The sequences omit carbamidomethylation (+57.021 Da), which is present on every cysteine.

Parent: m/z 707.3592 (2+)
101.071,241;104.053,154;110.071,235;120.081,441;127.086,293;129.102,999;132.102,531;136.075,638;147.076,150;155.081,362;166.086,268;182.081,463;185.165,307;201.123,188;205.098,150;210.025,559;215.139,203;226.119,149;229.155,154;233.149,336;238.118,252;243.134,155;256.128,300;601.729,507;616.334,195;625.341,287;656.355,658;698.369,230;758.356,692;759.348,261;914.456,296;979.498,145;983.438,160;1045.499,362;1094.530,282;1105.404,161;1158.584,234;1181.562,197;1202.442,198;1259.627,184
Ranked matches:
* GPTLMRPPEDSTL (good, 90%)
Modifications: none
Elemental formula: C60H100N16O21S
Theoretical neutral mass: 1412.6970 Da
Intensity explained: 44%
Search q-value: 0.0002
Source protein: Beta-chimaerin (CHN2, P52757)
Protein positions: 432-444
Protein's organism: Homo sapiens
Precursor neutral mass: 1412.704 Da
Residues the ladder does not order: G1-P2, P7-E9
Peak labels:
| m/z | ion |
|---|---|
| 132.102 | y1 |
| 233.149 | y2 |
| 758.356 | y7 |
| 914.456 | y8 |
| 1045.499 | y9 |
| 1158.584 | y10 |
| 1259.627 | y11 |
| 155.081 | b2 |
| 256.128 | b3 |
| 656.355 | b6 |
| 979.498 | b9 |
| 1094.530 | b10 |
| 1181.562 | b11 |
| 215.139 | y2-H2O |
| 238.118 | b3-H2O |
| 127.086 | a2 |
| 104.053 | imm. M |

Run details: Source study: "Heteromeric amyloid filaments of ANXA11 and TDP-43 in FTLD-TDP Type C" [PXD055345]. The analysed material came from Homo sapiens. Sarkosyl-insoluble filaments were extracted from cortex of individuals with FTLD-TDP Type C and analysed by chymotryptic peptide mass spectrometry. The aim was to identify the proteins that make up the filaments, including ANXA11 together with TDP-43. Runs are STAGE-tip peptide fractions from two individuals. Conditions of this sample: material: prefrontal cortex, sarkosyl-insoluble filament extract; clinical group: FTLD-TDP type C; extract: sarkosyl-insoluble, chymotrypsin digest; fraction: 2. Enzyme: chymotrypsin. The instrument was Q Exactive Plus, and the fragmentation method was HCD.